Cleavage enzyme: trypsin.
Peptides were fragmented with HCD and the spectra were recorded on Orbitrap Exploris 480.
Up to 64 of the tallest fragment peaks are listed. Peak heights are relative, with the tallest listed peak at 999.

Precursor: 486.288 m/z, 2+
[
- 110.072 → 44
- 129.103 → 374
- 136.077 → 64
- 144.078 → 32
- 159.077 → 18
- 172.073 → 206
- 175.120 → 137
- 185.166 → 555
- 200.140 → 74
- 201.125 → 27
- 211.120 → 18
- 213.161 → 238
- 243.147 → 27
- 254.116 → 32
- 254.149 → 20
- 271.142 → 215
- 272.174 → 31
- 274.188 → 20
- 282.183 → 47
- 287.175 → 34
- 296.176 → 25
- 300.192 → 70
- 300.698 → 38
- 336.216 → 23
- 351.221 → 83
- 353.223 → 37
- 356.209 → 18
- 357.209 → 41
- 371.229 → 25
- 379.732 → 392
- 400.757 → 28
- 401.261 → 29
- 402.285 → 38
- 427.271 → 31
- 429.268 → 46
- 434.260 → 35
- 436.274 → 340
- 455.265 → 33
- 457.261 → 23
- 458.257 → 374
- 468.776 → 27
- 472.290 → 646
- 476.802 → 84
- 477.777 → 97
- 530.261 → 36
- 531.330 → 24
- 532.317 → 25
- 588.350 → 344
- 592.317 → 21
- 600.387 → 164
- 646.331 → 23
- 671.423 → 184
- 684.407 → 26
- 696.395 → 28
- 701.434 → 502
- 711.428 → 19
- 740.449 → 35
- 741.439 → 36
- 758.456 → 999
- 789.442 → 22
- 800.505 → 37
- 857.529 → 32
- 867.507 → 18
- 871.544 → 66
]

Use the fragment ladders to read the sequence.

The precursor sits at m/z 486.288 with charge 2+, so the neutral mass is 970.561 Da.

y ladder from the C-terminus, baseline water + proton = 19.018:
y1 175.120: +156.102 = R
y2 274.188: +99.068 = V
y3 402.285: +128.097 = K
y4 531.330: +129.045 = E
y5 588.350: +57.020 = G
y6 701.434: +113.084 = L/I
y7 800.505: +99.071 = V
y8 857.529: +57.024 = G
From the last y ion to the whole peptide (MH+): 114.04 = N

In the b series, reading runs from the N-terminus and begins at a proton (1.007):
b2 172.073: +171.066 = a gap (could be G + N, in either order)
b3 271.142: +99.069 = V

Spectrum assigned to NGVLGEKVR (calc. 970.556 Da). The mass differences alone cannot distinguish L from I.

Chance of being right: 0.99
Explained peaks: y1 = 175.120; y2 = 274.188; y3 = 402.285; y4 = 531.330; y5 = 588.350; y6 = 701.434; y6++ = 351.221; y7 = 800.505; y7++ = 400.757; y8 = 857.529; y8++ = 429.268; b2 = 172.073; b3 = 271.142; y6-NH3 = 684.407; b3-NH3 = 254.116; a2 = 144.078; a3 = 243.147; precursor-NH3++ = 477.777
Likely interfering peptide: VLSAKPLSR [z=2] - b2 = 213.161; b3 = 300.192; b4 = 371.229; y4 = 472.290; y5 = 600.387; y6 = 671.423; y7 = 758.456; y8 = 871.544